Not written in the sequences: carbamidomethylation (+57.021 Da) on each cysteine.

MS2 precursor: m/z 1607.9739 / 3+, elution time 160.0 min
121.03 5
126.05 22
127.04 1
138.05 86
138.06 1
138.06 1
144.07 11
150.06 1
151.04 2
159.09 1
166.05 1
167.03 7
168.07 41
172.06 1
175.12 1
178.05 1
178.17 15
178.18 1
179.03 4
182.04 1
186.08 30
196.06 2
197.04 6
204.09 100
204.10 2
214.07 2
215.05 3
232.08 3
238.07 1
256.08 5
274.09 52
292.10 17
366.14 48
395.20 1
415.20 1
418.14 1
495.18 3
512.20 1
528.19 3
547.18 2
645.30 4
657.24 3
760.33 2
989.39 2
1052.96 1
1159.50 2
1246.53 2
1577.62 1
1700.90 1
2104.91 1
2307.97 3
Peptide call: LDWLGNCSGLNDDSYGYR with an N-glycan of about 2717 Da, composition not settled, strong, 90%
Measured neutral mass: 4820.900 Da
Annotated peaks:
204.09 → HexNAc
138.05 → HexNAc fragment
274.09 → NeuAc-H2O
366.14 → HexHexNAc
168.07 → HexNAc-2H2O
186.08 → HexNAc-H2O
292.10 → NeuAc
144.07 → HexNAc fragment
645.30 → y5
657.24 → HexHexNAcNeuAc
528.19 → Hex2HexNAc
2307.97 → Y1
760.33 → y6
989.39 → y8
1246.53 → y11
1159.50 → y10
512.20 → HexHexNAcFuc
415.20 → b3
1052.96 → Y0++
395.20 → y3
175.12 → y1
2104.91 → Y0
1577.62 → y14
159.09 → immonium W

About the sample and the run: Experimental condition: organism: Mus musculus; material: brain; treatment: untreated; extract: C18 desalting, MAX then HILIC glycopeptide enrichment. The sample was digested using trypsin. Acquisition details: instrument Orbitrap Fusion Lumos, fragmentation HCD.